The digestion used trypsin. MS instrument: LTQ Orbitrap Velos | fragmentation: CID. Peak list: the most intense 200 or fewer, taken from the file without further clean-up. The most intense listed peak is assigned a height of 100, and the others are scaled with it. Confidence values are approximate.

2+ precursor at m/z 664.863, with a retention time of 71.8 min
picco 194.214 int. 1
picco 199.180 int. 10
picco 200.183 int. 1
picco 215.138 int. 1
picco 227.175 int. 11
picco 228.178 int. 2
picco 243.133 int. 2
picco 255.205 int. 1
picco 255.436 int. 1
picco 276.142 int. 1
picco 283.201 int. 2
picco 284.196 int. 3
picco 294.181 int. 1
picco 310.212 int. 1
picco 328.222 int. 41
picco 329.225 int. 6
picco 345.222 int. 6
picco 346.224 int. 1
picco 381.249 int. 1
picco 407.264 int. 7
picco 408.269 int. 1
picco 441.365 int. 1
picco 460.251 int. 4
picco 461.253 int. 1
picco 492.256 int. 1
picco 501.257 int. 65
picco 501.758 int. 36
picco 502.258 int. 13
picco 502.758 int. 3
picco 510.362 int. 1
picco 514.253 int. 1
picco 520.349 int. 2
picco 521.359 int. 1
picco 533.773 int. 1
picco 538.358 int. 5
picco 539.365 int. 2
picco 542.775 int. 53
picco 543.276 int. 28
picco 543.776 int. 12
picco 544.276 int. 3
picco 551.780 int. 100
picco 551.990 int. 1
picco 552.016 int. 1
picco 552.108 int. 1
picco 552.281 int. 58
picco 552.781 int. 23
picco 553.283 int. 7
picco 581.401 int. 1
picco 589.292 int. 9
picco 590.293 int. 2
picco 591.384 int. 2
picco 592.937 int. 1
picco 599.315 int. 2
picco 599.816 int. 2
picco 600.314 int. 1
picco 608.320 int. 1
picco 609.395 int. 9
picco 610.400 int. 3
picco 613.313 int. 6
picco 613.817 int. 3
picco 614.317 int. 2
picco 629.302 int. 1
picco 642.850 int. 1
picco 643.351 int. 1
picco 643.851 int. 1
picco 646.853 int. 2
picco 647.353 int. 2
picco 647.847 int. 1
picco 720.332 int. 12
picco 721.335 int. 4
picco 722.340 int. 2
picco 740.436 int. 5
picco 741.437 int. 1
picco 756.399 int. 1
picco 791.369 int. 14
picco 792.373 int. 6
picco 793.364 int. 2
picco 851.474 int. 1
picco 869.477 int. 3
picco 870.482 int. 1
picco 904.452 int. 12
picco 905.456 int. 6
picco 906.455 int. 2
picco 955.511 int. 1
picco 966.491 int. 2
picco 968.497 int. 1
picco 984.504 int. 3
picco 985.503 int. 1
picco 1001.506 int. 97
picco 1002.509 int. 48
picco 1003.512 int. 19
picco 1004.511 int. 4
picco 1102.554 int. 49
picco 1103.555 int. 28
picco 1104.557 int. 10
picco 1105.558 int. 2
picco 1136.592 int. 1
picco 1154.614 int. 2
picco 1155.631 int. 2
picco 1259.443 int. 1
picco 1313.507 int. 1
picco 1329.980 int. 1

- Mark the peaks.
  345.22 y3; 460.25 y4; 589.29 y5; 720.33 y6; 791.37 y7; 904.45 y8; 1001.51 y9; 501.26 y9++; 1102.55 y10; 551.78 y10++; 608.32 y11++; 227.18 b2; 328.22 b3; 538.36 b5; 609.40 b6; 740.44 b7; 869.48 b8; 984.50 b9; 1154.61 b11; 492.26 y9-H2O++; 542.78 y10-H2O++; 599.32 y11-H2O++; 310.21 b3-H2O; 407.26 b4-H2O; 520.35 b5-H2O; 591.38 b6-H2O; 851.47 b8-H2O; 966.49 b9-H2O; 1136.59 b11-H2O; 199.18 a2; 510.36 a5; 581.40 a6; 215.14 int(IT); 200.18 a2 M+1; 228.18 b2 M+1; 329.23 b3 M+1; 346.22 y3 M+1; 408.27 b4-H2O M+1; 461.25 y4 M+1; 501.76 y9++ M+1; 502.26 y9++ M+2; 502.76 y9++ M+3; 539.37 b5 M+1; 543.28 y10-H2O++ M+1; 543.78 y10-H2O++ M+2; 544.28 y10-H2O++ M+3; 590.29 y5 M+1; 599.82 y11-H2O++ M+1; 600.31 y11-H2O++ M+2; 610.40 b6 M+1; 721.34 y6 M+1; 722.34 y6 M+2; 741.44 b7 M+1; 792.37 y7 M+1; 870.48 b8 M+1; 905.46 y8 M+1; 906.46 y8 M+2; 985.50 b9 M+1; 1002.51 y9 M+1; 1003.51 y9 M+2; 1004.51 y9 M+3; 1103.56 y10 M+1; 1104.56 y10 M+2; 1105.56 y10 M+3

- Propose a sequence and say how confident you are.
  LITPIAMEDGLR (near certain)